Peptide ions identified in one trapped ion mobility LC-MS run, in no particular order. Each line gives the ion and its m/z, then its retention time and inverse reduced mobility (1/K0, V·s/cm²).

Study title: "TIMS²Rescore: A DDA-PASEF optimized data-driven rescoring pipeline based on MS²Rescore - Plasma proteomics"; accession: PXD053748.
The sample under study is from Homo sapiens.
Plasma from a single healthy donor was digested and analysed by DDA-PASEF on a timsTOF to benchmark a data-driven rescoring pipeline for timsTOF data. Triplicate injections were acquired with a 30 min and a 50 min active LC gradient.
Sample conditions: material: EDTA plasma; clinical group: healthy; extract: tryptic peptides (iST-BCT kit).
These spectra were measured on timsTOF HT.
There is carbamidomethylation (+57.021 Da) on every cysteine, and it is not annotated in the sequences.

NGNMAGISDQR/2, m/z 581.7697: 14.6 min, 1/K0 0.876
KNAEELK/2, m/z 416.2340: 3.5 min, 1/K0 0.783
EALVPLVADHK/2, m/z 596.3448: 40.2 min, 1/K0 0.957
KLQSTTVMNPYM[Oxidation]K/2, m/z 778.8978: 25.6 min, 1/K0 1.037
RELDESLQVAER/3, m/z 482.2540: 29.1 min, 1/K0 0.812
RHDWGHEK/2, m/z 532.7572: 2.1 min, 1/K0 0.826
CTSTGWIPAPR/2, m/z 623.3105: 42.1 min, 1/K0 0.904
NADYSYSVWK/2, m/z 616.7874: 39.6 min, 1/K0 0.930
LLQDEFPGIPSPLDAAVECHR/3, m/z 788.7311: 51.4 min, 1/K0 1.014
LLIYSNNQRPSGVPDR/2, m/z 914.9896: 35.7 min, 1/K0 1.158
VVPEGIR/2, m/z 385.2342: 19.1 min, 1/K0 0.779
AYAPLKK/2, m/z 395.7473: 8.9 min, 1/K0 0.769
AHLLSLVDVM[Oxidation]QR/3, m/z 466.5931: 46.5 min, 1/K0 0.776
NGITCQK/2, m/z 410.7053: 5.8 min, 1/K0 0.754
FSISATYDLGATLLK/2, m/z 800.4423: 51.7 min, 1/K0 1.087
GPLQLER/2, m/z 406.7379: 26.0 min, 1/K0 0.773